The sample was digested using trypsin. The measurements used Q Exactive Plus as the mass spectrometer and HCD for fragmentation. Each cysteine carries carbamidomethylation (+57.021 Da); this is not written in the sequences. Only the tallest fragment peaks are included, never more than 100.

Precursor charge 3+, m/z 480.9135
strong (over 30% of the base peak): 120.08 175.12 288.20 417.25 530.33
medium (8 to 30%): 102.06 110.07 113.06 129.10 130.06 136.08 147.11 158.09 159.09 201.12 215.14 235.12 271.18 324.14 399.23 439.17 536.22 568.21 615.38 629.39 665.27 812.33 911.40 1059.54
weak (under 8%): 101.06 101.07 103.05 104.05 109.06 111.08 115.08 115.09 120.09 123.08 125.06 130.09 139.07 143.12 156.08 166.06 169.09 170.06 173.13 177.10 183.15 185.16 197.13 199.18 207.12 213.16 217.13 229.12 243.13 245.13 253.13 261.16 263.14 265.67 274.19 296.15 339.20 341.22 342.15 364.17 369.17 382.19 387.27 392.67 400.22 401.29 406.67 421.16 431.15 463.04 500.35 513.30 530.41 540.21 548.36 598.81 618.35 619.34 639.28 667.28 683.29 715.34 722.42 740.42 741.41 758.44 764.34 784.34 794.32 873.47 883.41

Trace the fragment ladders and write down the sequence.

The precursor ion at m/z 480.9135 carries charge 3+, so its neutral mass is 1439.719 Da.

Reading from the C-terminal end, the y series starts at water plus a proton (19.018):
y1 175.12: +156.10 = R
y2 288.20: +113.08 = L/I
y3 417.25: +129.05 = E
y4 530.33: +113.08 = L/I
y5 629.39: +99.06 = V
y6 758.44: +129.05 = E
y7 873.47: +115.03 = D
y8 1059.54: +186.07 = W
The last y ion falls 381.19 short of MH+, which corresponds to residues not identified by this step

We read the b series from the N-terminus, starting from a proton (1.007):
b2 245.13: +244.12 = a mass that would fit F + P, or L/I + M
b3 382.19: +137.06 = H
b5 683.29: +301.10 = a mass that would fit D + W
b6 812.33: +129.04 = E
b7 911.40: +99.07 = V

These steps get as far as {244.12}HWDEVLELR, leaving the gaps open. Leu and Ile weigh the same, so both are written L.

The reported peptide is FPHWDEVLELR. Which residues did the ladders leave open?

244.12 Da is FP, whose residues add up to 244.121.
Calculated mass 1439.720 Da; observed 1439.719 Da.

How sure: 99%
Ion assignments: 102.06 [imm E], 110.07 [imm H], 120.08 [imm F], 158.09 [y1-17], 159.09 [imm W], 175.12 [y1], 185.16 [int. VL-28], 201.12 [int. EV-28], 207.12 [int. PH-28], 213.16 [int. VL], 215.14 [int. LE-28], 217.13 [a2], 229.12 [int. EV], 235.12 [int. PH], 243.13 [int. LE], 245.13 [b2], 265.67 [y4(2+)], 271.18 [y2-17], 288.20 [y2], 296.15 [int. HW-28], 324.14 [int. HW], 342.15 [b5(2+)], 364.17 [b3-18], 382.19 [b3], 399.23 [y3-18], 400.22 [y3-17], 406.67 [b6(2+)], 417.25 [y3], 431.15 [int. WDE], 439.17 [int. HWD], 513.30 [y4-17], 530.33 [y4], 536.22 [int. PHWD], 598.81 [y9(2+)], 629.39 [y5], 665.27 [int. PHWDE], 683.29 [b5], 741.41 [y6-17], 758.44 [y6], 784.34 [a6], 794.32 [b6-18], 812.33 [b6], 873.47 [y7], 883.41 [a7], 911.40 [b7], 1059.54 [y8]